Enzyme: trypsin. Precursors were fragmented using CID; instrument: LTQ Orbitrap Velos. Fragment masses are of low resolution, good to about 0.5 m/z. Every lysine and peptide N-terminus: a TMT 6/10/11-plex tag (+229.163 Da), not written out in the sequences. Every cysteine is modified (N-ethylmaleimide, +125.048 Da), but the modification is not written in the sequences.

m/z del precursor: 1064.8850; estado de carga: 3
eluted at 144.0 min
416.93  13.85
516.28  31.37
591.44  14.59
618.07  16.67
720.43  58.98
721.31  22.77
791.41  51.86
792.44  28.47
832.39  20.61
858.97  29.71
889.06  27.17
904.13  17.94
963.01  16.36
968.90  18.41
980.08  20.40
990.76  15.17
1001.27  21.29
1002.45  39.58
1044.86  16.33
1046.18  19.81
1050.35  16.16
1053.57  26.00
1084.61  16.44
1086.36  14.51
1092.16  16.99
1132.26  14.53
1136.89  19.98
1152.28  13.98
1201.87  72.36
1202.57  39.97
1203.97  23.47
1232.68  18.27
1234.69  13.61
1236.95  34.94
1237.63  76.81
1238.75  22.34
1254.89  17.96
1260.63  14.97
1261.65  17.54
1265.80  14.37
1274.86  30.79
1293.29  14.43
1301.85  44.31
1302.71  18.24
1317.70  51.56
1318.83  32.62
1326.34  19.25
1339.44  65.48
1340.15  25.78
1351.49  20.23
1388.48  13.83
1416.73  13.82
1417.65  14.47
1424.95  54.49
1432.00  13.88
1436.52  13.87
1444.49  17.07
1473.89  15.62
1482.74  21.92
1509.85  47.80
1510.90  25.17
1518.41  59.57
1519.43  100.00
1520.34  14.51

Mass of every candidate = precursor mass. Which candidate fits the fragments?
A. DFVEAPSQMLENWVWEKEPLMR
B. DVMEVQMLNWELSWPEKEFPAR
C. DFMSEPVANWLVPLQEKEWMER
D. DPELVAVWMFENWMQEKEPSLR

A fits best.

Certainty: 99%
Peak labels: 516.28: y4, 591.44: b3, 720.43: b4, 721.31: b4 13C, 791.41: b5, 792.44: b5 13C, 858.97: y11^2, 889.06: b13^2, 980.08: y13^2, 1002.45: y6, 1201.87: y17^2, 1234.69: b9, 1237.63: y18^2, 1265.80: b17-H2O^2, 1274.86: b17^2, 1301.85: y19^2, 1317.70: y8, 1318.83: y8 13C, 1339.44: b18^2, 1351.49: y20^2, 1416.73: y9, 1417.65: y9 13C, 1424.95: y21^2, 1444.49: b20^2, 1509.85: b21^2